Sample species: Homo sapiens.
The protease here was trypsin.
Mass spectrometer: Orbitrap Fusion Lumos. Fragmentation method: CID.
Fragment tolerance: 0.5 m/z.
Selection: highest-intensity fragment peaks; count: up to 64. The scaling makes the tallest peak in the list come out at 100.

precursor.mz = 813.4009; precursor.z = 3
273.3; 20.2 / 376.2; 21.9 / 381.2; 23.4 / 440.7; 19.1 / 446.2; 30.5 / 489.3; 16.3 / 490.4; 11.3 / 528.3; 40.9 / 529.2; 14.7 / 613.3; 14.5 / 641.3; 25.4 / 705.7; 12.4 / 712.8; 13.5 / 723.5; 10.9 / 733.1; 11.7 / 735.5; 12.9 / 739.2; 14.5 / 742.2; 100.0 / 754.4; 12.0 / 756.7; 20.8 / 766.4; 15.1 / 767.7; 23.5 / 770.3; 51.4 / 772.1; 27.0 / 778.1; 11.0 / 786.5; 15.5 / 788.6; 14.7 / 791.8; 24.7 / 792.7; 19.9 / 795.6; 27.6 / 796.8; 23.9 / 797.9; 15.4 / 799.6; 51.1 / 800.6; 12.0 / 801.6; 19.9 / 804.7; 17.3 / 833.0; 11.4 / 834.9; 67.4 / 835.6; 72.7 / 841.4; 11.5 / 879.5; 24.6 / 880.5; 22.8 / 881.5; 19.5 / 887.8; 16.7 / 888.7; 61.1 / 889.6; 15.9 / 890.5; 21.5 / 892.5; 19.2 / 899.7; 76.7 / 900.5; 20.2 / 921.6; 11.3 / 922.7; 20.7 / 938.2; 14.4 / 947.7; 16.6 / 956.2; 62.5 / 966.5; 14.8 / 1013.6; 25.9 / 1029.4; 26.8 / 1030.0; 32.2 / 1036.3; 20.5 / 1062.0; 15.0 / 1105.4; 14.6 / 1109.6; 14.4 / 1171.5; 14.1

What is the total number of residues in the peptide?
18 residues in total.

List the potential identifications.
(tmt)-C(triox)FLEADPYIDIDQNVLHR
P(correct): 90%

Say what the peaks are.
381.2 → b1
528.3 → b2
529.2 → b2 M+1
613.3 → a3
641.3 → b3
742.2 → y12²⁺
766.4 → y6
770.3 → b4
799.6 → y13²⁺
834.9 → y14²⁺
841.4 → b5
899.7 → y15²⁺
956.2 → y16²⁺
1030.0 → y17²⁺
1109.6 → y9

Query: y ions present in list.
y6, y9, y12, y13, y14, y15, y16 and y17.